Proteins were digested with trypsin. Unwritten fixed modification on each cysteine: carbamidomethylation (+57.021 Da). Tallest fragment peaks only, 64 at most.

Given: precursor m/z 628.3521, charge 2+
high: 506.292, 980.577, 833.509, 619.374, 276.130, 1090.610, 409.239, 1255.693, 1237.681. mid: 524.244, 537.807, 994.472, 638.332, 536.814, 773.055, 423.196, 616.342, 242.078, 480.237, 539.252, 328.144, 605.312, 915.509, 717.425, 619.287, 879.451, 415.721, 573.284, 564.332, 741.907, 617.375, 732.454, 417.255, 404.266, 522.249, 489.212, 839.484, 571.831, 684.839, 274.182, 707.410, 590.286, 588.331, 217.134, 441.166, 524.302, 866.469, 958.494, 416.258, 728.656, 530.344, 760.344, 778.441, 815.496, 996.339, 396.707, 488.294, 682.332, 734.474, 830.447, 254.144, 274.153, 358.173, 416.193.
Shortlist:
- FQFTLIPYVK (very strong)
PTMs: none | Bonds covered: 6 of 9 | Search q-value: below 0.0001 | Precursor neutral mass: 1254.690 Da | Stretches of unproven order: F1-Q2, Y8-K10
Ion assignments: 506.292: y4 | 980.577: y8 | 833.509: y7 | 619.374: y5 | 276.130: b2 | 1090.610: y9-H2O | 409.239: y3 | 1255.693: p | 524.244: b4 | 423.196: b3 | 732.454: y6 | 417.255: y7++ | 815.496: y7-H2O